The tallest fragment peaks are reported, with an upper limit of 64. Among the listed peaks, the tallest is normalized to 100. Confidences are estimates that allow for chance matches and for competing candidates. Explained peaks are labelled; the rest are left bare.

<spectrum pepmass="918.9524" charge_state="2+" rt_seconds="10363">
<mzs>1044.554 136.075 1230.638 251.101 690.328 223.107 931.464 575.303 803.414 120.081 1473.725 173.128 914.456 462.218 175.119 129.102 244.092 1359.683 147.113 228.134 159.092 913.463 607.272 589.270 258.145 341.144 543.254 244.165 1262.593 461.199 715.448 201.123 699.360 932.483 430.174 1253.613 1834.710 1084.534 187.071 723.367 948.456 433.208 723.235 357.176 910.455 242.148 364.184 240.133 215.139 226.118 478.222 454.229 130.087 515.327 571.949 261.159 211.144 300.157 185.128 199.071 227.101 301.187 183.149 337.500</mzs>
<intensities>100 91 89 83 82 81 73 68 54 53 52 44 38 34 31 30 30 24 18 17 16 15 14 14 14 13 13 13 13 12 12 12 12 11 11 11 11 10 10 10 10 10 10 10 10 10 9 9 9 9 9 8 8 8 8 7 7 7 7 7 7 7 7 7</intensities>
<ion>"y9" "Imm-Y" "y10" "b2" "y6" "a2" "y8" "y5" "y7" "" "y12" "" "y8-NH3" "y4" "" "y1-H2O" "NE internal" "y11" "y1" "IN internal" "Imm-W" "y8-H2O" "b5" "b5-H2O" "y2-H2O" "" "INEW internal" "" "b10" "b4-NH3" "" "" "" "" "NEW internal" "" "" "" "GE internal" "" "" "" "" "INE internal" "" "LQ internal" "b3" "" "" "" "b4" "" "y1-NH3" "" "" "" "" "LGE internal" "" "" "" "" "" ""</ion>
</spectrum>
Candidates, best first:
- SYINEWLQIDLGEEK (0.99)
Modifications: none
Formula: C83H125N19O28
Calculated monoisotopic mass: 1835.8941 Da
Precursor mass error: -2.1 ppm
Intensity explained: 74%
Species: Homo sapiens

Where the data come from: The specimen is from Homo sapiens. MS/MS fragmentation: HCD.